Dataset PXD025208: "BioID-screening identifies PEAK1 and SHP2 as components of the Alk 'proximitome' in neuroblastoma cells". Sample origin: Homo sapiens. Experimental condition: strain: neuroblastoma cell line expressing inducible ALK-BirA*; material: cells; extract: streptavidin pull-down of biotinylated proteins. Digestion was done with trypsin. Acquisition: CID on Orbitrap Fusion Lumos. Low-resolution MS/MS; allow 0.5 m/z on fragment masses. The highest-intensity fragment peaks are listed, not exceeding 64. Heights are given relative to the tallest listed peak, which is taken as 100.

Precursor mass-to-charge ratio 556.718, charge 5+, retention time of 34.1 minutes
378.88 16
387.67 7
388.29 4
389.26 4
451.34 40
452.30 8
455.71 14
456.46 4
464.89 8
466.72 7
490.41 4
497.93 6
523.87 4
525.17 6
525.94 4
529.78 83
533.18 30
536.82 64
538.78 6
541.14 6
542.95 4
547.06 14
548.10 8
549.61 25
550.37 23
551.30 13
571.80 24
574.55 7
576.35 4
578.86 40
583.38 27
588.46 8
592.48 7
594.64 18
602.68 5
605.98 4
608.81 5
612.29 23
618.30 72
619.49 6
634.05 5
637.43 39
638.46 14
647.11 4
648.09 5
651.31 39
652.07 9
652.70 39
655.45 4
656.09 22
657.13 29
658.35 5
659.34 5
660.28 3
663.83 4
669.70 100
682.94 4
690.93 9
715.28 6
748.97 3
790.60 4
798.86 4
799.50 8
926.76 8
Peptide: (tmtpro)-RGQQQRPLEAQPSAPGHSVK(tmtpro), 98%
Elemental formula: C107[13C]14H201N35[15N]4O35; Theoretical neutral mass: 2778.5498 Da; Cleavages seen: 5 of 19; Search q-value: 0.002; Protein: Myocardin-related transcription factor B (MRTFB, Q9ULH7); Organism: Homo sapiens; Precursor neutral mass: 2778.554 Da; Order taken from the database: R1-R6, P7-S13, P15-H17, S18-V19
Fragment annotation:
669.70 → y16^3 or b16^3
529.78 → b6^2
618.30 → a3 or b14^3
451.34 → y1
637.43 → y3
533.18 → b11^3 or y2-NH3
594.64 → b13^3
638.46 → y3 iso1
452.30 → y1 iso1
926.76 → b14^2